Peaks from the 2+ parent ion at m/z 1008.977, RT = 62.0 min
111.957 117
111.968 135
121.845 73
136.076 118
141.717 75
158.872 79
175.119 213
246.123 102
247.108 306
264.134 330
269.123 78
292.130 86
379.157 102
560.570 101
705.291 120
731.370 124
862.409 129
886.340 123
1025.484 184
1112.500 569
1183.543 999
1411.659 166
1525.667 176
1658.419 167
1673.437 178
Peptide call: QYSLNDLASYMTNNNIR
Probability correct: 99%
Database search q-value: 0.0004
Protein match: NHL repeat-containing protein (TPE_1926, S5ZVR2)
Stretches of unproven order: Q1-Y2, D6-L7, T12-I16
Fragment assignments:
111.957 117 ?
111.968 135 ?
121.845 73 ?
136.076 118 imm Y
141.717 75 ?
158.872 79 ?
175.119 213 y1
246.123 102 ?
247.108 306 ?
264.134 330 a2
269.123 78 ?
292.130 86 b2
379.157 102 b3
560.570 101 ?
705.291 120 ?
731.370 124 y6
862.409 129 y7
886.340 123 ?
1025.484 184 y8
1112.500 569 y9
1183.543 999 y10
1411.659 166 y12
1525.667 176 y13
1658.419 167 ?
1673.437 178 ?

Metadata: Conditions of this sample: organism: Treponema pedis; material: cell pellet. The sample was digested using trypsin. The mass spectrometer used for acquisition was Q Exactive.